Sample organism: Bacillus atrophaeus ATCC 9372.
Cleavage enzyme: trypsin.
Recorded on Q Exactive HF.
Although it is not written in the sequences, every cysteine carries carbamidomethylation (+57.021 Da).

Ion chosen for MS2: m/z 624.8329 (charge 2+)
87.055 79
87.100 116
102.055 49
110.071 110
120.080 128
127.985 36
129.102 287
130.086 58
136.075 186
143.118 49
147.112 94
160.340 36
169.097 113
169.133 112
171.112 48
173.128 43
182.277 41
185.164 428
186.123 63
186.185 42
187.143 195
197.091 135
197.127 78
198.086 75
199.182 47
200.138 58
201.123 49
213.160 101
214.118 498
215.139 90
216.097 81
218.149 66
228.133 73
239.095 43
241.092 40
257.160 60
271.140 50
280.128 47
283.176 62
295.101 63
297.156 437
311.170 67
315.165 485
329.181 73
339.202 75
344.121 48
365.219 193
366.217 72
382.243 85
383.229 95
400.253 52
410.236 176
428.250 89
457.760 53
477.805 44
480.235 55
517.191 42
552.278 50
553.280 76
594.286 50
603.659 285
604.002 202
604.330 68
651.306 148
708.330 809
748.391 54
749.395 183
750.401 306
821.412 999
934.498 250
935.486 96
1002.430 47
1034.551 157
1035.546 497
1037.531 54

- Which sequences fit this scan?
  * VNTILGGNDFAK (0.99)

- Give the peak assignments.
  immonium N	87.055
immonium F	120.080
y1-H2O	129.102
y1-NH3	130.086
internal LG-CO	143.118
y1	147.112
internal LG	171.112
a2	186.123
internal TI-CO	187.143
b2-NH3	197.091
internal TI-H2O	197.127
internal NT-H2O	198.086
y2-H2O	200.138
y2-NH3	201.123
b2	214.118
internal TI	215.139
internal NT	216.097
y2	218.149
internal LGG	228.133
b3-H2O	297.156
internal NTI-H2O	311.170
b3	315.165
internal NTI	329.181
internal GGND	344.121
y3	365.219
a4	400.253
b4-H2O	410.236
b4	428.250
y5	594.286
y6	651.306
y7	708.330
y8	821.412
y9	934.498
y10	1035.546